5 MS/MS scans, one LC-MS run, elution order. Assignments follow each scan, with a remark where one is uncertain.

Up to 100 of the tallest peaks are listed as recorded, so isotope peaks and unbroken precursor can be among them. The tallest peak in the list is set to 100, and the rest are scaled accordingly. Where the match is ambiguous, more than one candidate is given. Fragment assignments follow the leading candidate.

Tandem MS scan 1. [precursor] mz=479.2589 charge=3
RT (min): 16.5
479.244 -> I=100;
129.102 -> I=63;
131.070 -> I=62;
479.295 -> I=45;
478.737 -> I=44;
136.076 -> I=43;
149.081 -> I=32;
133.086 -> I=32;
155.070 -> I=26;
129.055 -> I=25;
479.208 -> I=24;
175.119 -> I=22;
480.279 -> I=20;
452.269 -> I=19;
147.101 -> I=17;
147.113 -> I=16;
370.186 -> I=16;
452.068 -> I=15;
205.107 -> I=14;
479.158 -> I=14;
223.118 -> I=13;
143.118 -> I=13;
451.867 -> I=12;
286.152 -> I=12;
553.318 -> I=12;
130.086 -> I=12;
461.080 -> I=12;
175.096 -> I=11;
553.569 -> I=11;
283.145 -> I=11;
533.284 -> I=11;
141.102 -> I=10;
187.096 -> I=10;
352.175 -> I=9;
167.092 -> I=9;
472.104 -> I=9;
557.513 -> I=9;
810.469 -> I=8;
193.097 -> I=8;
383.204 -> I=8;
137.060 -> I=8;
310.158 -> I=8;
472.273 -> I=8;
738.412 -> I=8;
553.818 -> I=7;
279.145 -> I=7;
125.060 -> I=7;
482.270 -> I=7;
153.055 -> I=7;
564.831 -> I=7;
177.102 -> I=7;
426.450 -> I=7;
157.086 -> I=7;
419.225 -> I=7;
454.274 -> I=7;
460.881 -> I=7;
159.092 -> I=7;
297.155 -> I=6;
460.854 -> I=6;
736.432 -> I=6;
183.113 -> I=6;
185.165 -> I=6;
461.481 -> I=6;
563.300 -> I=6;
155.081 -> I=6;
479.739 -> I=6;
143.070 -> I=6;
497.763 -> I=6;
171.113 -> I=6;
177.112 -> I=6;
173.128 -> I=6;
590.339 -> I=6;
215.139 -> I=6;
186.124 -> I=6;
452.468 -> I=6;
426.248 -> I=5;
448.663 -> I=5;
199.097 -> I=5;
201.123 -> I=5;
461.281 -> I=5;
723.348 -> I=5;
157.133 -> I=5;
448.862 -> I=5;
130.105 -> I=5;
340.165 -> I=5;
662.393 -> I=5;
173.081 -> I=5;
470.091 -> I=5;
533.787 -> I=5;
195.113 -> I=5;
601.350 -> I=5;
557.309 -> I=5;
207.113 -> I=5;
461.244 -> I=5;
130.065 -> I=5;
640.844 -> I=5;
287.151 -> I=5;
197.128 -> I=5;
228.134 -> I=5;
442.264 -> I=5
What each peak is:
y1 +K: 147.113
y4 +PDL: 472.273
y6²⁺ +C(+57.02)A: 352.175
b2²⁺ +KK: 129.102
y1-NH3: 130.086
Peptide candidates:
* KKIFESC(+57.02)APDLK	0.50

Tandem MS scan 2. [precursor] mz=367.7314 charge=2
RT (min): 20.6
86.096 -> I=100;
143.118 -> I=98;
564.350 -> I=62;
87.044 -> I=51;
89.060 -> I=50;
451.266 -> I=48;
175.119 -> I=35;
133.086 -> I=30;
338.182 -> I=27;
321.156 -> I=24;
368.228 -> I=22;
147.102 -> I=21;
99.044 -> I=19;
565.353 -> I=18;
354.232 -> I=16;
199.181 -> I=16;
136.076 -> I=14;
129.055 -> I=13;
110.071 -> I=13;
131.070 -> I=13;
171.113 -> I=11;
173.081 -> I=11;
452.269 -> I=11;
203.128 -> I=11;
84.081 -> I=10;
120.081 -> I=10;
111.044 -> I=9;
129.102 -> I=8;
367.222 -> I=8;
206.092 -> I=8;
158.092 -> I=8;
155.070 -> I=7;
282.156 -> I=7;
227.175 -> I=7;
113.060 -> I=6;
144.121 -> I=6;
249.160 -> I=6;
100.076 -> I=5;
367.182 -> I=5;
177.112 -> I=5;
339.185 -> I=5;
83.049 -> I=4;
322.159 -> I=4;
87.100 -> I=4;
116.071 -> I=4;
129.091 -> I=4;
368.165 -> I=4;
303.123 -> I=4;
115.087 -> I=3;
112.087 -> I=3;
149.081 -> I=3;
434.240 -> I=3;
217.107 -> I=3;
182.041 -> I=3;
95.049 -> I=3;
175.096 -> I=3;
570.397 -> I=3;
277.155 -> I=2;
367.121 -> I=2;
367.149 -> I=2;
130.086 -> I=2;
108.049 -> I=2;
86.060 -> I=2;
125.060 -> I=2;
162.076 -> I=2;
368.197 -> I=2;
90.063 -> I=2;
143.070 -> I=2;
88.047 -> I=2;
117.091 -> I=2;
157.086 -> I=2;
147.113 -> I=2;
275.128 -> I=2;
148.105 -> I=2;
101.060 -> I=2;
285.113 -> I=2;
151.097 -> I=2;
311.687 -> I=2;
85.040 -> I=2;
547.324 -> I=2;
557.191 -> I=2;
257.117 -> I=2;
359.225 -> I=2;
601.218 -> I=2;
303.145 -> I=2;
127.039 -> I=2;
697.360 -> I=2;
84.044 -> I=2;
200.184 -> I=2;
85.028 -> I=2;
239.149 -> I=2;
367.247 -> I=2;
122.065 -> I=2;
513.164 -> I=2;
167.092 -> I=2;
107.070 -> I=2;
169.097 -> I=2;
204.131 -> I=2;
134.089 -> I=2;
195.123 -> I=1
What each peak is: no ion series assigned
Peptide candidates: no reliable match

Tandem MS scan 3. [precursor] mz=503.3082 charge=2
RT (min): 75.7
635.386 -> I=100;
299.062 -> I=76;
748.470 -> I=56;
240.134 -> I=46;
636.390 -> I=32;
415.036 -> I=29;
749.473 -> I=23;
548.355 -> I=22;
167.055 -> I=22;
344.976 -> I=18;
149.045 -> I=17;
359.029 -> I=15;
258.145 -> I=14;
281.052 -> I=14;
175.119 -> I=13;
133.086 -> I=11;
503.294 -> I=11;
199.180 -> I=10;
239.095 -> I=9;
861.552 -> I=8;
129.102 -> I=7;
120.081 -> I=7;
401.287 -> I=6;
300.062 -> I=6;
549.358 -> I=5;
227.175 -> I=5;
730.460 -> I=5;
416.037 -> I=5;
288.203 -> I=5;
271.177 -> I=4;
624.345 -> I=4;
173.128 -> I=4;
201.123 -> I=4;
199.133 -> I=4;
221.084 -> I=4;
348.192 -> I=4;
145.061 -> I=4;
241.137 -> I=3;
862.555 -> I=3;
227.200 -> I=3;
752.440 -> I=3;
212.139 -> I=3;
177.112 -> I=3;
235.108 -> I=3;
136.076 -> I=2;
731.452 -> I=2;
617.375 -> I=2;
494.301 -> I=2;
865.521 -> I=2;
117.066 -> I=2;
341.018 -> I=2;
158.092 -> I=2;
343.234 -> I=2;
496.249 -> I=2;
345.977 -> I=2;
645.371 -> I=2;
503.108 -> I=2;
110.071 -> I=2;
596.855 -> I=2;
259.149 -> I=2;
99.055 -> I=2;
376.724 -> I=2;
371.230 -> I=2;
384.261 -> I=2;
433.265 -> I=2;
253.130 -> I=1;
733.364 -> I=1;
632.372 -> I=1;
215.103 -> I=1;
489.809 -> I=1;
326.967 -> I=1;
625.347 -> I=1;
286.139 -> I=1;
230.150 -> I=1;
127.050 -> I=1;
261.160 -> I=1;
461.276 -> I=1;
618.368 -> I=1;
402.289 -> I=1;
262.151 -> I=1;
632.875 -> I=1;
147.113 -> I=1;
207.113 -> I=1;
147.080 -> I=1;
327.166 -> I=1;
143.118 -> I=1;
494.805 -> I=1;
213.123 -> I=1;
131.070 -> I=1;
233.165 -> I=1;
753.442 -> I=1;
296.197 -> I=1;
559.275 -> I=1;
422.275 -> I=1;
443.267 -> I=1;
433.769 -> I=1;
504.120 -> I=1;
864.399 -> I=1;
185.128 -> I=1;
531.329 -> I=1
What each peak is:
y1 +R: 175.119
y2 +L: 288.203
y3 +L: 401.287
y4 +F: 548.355
y5 +S: 635.386
y6 +L: 748.470
y7 +L: 861.552
b2 +GS: 145.061
b3 +L: 258.145
b4 +L: 371.230
y1-NH3: 158.092
y2-NH3: 271.177
y3-NH3: 384.261
y4-NH3: 531.329
y5-H2O: 617.375
y6-H2O: 730.460
y7-H2O²⁺: 422.275
b2-H2O: 127.050
b3-H2O: 240.134
a2: 117.066
a3: 230.150
a4: 343.234
parent-H2O²⁺: 494.301
int. SL-CO: 173.128
int. LL-CO: 199.180
int. SL: 201.123
int. SF-CO: 207.113
int. LL: 227.175
int. FL-CO: 233.165
int. SF: 235.108
int. FL: 261.160
int. LSF: 348.192
int. LLSF: 461.276
F immonium: 120.081
b3-H2O iso1: 241.137
b3 iso1: 259.149
y3 iso1: 402.289
parent-H2O²⁺ iso1: 494.805
y4 iso1: 549.358
y5 iso1: 636.390
y6 iso1: 749.473
y7 iso1: 862.555
Peptide candidates:
* GSLLSFLLR	0.99

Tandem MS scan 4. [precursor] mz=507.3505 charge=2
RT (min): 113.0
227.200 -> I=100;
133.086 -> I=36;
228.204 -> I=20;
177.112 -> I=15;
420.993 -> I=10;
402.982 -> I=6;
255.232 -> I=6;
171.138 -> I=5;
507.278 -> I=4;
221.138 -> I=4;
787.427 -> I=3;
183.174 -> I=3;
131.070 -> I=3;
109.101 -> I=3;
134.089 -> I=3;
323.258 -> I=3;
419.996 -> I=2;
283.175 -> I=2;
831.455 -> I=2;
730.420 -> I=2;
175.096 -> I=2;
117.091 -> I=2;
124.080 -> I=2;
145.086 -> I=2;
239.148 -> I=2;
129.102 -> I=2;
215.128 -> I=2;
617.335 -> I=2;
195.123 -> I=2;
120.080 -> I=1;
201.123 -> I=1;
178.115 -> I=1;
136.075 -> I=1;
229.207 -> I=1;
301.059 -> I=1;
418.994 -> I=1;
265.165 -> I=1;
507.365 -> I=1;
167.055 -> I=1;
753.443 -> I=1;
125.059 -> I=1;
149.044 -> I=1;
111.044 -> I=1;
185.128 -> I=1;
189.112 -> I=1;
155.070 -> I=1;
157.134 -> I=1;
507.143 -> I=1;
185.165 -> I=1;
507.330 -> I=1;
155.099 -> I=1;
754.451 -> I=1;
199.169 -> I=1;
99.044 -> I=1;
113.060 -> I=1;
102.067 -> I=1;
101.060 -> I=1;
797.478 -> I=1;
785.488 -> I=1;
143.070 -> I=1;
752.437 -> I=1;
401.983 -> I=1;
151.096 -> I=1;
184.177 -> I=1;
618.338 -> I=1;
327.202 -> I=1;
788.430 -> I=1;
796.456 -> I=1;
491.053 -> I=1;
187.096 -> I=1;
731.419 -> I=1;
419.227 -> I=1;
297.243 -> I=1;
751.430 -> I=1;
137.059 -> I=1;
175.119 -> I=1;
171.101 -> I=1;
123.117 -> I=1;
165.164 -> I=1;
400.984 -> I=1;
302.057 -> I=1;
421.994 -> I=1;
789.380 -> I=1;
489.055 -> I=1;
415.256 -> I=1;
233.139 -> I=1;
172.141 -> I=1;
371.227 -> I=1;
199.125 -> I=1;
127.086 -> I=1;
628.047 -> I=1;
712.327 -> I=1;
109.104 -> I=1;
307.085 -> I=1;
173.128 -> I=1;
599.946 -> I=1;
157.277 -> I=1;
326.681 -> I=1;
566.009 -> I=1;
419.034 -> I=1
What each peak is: no ion series assigned
Peptide candidates: none found

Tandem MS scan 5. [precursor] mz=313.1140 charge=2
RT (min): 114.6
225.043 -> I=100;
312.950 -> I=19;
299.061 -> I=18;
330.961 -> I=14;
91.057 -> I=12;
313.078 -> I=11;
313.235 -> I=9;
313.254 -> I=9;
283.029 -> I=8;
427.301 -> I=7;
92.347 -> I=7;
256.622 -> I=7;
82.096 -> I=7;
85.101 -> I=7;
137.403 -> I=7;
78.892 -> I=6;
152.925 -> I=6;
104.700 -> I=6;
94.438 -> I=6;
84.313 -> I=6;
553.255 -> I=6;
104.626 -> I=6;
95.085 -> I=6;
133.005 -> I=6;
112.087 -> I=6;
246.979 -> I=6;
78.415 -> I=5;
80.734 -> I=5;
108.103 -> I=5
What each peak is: no ion series assigned
Peptide candidates: unidentified

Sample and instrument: The sample analysed here came from Drosophila melanogaster. Conditions of this sample: material: ovary; genotype: transgenic Zucchini-TurboID; treatment: bait: Zucchini-TurboID; extract: streptavidin-enriched biotinylated peptides. Enzyme used for proteolysis: trypsin. For these measurements the instrument was Orbitrap Eclipse and fragmentation was done by HCD.